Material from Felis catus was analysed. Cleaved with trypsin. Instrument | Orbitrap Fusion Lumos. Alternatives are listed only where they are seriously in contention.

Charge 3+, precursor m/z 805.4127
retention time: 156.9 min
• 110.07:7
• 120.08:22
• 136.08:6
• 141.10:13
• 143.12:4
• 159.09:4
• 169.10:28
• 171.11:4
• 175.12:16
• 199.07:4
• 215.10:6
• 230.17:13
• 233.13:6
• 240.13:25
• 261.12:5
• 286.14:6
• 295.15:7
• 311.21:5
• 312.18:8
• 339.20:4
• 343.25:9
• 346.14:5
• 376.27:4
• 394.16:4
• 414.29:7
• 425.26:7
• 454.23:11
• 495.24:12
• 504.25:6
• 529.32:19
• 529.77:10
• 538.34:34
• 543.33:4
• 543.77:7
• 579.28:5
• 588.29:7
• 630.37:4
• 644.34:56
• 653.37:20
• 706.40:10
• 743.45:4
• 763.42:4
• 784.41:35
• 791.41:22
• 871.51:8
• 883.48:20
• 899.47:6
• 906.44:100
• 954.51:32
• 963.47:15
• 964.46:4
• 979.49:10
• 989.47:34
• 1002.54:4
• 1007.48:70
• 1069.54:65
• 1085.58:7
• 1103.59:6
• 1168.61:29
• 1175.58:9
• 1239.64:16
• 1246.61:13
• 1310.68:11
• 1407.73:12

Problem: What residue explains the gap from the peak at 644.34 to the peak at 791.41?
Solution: The gap comes to 147.07. The residue that fits is phenylalanine (F), residue mass 147.07.

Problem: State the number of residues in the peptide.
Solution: Its length is 20 residues.

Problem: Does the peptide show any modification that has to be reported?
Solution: Yes. To report: a TMT 6/10/11-plex tag on the N-terminus.

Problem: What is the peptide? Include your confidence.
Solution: [+229.1629]-LADDFDTPAAVDAVMDLIHR (prob. 99%)

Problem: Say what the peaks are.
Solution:
y1+: 175.12
y2+: 312.18
y3+: 425.26
y4+: 538.34
y5+: 653.37
y6+: 784.41
y7+: 883.48
y8+: 954.51
y9+: 1069.54
y10+: 1168.61
y11+: 1239.64
y12+: 1310.68
y13+: 1407.73
b1+: 343.25
b2+: 414.29
b3+: 529.32
b4+: 644.34
b5+: 791.41
b6+: 906.44
b7+: 1007.48
b9+: 1175.58
b10+: 1246.61
y2-NH3+: 295.15
b7-H2O+: 989.47
a5+: 763.42
a7+: 979.49
PA-CO internal: 141.10
AV-CO internal: 143.12
PA internal: 169.10
AV internal: 171.11
VD internal: 215.10
PAA internal: 240.13
AVD internal: 286.14
PAAV internal: 339.20
VMD internal: 346.14
PAAVD internal: 454.23
immonium H: 110.07
immonium F: 120.08
whole tag: 230.17

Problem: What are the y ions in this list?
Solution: y1, y2, y3, y4, y5, y6, y7, y8, y9, y10, y11, y12 and y13.